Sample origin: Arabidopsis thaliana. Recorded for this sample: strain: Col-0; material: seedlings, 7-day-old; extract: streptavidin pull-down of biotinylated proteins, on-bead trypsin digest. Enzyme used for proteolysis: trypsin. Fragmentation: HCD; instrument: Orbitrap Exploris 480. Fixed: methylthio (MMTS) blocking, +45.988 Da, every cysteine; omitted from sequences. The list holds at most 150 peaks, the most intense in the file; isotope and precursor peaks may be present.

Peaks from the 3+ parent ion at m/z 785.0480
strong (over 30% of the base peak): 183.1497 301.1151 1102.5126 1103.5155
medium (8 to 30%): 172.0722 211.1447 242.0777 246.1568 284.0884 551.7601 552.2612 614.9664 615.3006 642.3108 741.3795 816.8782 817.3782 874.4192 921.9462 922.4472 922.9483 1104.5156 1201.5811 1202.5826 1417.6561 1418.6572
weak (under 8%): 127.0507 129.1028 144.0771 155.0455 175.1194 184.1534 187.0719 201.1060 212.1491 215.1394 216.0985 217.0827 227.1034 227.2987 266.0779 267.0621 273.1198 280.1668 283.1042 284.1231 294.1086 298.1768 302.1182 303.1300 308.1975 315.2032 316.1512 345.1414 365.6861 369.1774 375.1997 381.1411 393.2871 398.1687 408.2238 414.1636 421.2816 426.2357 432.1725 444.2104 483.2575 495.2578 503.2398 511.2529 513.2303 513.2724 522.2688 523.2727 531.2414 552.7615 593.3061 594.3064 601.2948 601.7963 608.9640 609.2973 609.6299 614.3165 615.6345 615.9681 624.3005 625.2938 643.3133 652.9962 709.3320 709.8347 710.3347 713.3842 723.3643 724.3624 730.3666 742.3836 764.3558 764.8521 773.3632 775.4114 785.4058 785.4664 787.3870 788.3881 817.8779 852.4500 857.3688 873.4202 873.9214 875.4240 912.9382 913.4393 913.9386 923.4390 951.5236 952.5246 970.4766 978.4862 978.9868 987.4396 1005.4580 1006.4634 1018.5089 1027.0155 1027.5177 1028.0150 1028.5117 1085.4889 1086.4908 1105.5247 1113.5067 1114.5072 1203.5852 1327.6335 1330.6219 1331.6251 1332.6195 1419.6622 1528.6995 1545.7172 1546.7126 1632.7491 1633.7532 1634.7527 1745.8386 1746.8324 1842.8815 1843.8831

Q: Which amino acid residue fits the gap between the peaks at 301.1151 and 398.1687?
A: The match is proline (P): gap 97.0536, residue mass 97.0528.

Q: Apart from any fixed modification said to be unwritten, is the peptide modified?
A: No modifications to list.

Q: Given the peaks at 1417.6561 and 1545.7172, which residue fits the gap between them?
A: The residue mass of glutamine (Q) is 128.0586, which matches the gap of 128.0611.

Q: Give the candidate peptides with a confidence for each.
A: NGEPLPLSQSEVPMSGHAFEAR (0.99)

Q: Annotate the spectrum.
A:
a2+	144.0771
b2-NH3+	155.0455
b2+	172.0722
y1+	175.1194
int. PL-CO	183.1497
int. PL-CO M+1	184.1534
int. GE	187.0719
int. PL	211.1447
int. PL M+1	212.1491
int. SQ	216.0985
int. SE	217.0827
int. EP	227.1034
y2+	246.1568
a3+	273.1198
int. PLS-H2O	280.1668
b3-H2O+	283.1042
b3-NH3+	284.0884
int. GEP	284.1231
int. PLS	298.1768
b3+	301.1151
b3+ M+1	302.1182
int. SQS	303.1300
int. PLP	308.1975
int. SEV	316.1512
int. QSE	345.1414
y6++	365.6861
y3+	375.1997
b4-NH3+	381.1411
b4+	398.1687
int. PLPL	421.2816
int. PLSQ	426.2357
int. SQSE	432.1725
int. QSEV	444.2104
a5+	483.2575
b5+	511.2529
y4+	522.2688
y4+ M+1	523.2727
y10++	551.7601
y10++ M+1	552.2612
y10++ M+2	552.7615
y5+	593.3061
y5+ M+1	594.3064
y11++	601.2948
y11++ M+1	601.7963
int. PLSQSE	642.3108
int. PLSQSE M+1	643.3133
y13++	709.3320
y13++ M+1	709.8347
y13++ M+2	710.3347
y6+	730.3666
y14-H2O++	764.3558
y14-H2O++ M+1	764.8521
y14++	773.3632
y7+	787.3870
y7+ M+1	788.3881
y15++	816.8782
y15++ M+1	817.3782
y15++ M+2	817.8779
y16++	873.4202
y16++ M+1	873.9214
y8+	874.4192
y8+ M+1	875.4240
y17-H2O++	912.9382
y17-NH3++	913.4393
y17-NH3++ M+1	913.9386
y17++	921.9462
y17++ M+1	922.4472
y17++ M+2	922.9483
y18++	978.4862
y18++ M+1	978.9868
y9+	1005.4580
y9+ M+1	1006.4634
y19-NH3++	1018.5089
y19++	1027.0155
y19++ M+1	1027.5177
y19++ M+2	1028.0150
y19++ M+3	1028.5117
y10-NH3+	1085.4889
y10-NH3+ M+1	1086.4908
y10+	1102.5126
y10+ M+1	1103.5155
y10+ M+2	1104.5156
y10+ M+3	1105.5247
y11+	1201.5811
y11+ M+1	1202.5826
y11+ M+2	1203.5852
y12+	1330.6219
y12+ M+1	1331.6251
y12+ M+2	1332.6195
y13+	1417.6561
y13+ M+1	1418.6572
y13+ M+2	1419.6622
y14-NH3+	1528.6995
y14+	1545.7172
y14+ M+1	1546.7126
y15+	1632.7491
y15+ M+1	1633.7532
y15+ M+2	1634.7527
y16+	1745.8386
y16+ M+1	1746.8324
y17+	1842.8815
y17+ M+1	1843.8831

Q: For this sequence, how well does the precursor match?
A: With a calculated m/z of 785.0462, the error comes to +2.3 ppm.